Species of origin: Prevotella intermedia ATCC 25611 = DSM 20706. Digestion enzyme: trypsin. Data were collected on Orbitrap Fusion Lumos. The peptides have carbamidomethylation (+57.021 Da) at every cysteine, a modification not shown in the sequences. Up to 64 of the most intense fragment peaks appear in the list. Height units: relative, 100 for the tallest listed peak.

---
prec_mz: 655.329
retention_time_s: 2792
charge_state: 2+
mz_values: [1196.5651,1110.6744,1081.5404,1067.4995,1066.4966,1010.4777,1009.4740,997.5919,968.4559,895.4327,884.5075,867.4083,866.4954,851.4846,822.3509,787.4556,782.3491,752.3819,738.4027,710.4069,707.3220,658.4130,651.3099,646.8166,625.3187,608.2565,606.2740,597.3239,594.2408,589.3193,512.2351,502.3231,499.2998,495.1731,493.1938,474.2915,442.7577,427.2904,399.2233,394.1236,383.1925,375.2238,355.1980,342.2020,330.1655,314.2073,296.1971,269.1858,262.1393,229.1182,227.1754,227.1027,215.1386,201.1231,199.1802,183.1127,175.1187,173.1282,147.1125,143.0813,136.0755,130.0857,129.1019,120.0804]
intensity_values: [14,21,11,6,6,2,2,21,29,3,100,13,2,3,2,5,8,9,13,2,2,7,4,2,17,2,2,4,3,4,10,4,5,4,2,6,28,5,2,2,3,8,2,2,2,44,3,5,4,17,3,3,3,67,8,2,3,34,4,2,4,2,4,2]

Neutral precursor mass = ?
First m/z − 1.00728, then × 2: 1308.643 Da.

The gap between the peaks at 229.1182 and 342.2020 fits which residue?
gap=113.0838; residue=leucine or isoleucine (L/I); residue mass=113.0841

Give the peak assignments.
- 129.1019: y(1)-18
- 130.0857: y(1)-17
- 136.0755: Imm-Y
- 147.1125: y(1)
- 201.1231: a(2)
- 229.1182: b(2)
- 262.1393: y(2)
- 314.2073: a(3)
- 330.1655: internal DIT
- 342.2020: b(3)
- 375.2238: y(3)
- 394.1236: internal DYD
- 474.2915: y(4)
- 493.1938: internal DYDV
- 495.1731: internal TDYD
- 589.3193: y(5)
- 646.8166: precursor-17^2
- 752.3819: y(6)
- 867.4083: y(7)
- 968.4559: y(8)
- 1081.5404: y(9)
- 1196.5651: y(10)

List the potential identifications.
IDITDYDVLDK (99%)
Likely interfering peptide: TVILPEGVEIIK [z=2] - b(4) 427.2904, y(4) 502.3231, y(6) 658.4130, b(7) 710.4069, y(7) 787.4556, y(8) 884.5075, y(9) 997.5919, y(10) 1110.6744